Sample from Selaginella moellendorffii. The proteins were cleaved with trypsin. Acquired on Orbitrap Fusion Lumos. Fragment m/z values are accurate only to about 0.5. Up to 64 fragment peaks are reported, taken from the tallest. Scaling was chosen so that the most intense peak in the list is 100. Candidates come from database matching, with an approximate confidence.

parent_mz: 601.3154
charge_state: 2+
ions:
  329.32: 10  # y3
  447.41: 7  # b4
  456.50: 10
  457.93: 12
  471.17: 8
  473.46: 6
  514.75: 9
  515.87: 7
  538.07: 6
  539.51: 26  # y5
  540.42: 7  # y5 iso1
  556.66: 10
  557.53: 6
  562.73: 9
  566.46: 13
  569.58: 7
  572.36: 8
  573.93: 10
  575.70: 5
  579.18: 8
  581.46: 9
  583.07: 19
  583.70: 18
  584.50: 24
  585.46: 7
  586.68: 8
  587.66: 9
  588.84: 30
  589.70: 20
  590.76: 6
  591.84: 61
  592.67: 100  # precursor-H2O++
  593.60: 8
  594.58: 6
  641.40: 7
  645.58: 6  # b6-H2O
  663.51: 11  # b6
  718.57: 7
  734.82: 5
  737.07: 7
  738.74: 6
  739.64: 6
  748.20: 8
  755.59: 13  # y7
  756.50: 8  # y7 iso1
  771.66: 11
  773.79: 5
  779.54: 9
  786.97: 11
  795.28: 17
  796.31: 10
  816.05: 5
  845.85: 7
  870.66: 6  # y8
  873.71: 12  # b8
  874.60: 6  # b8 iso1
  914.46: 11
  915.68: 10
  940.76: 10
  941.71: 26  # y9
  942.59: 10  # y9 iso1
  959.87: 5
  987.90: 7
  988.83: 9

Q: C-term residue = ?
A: R (arginine).

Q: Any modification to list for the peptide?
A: No, there is none to report.

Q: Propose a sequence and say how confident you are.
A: FLADSEPLPGR (very likely, 95%)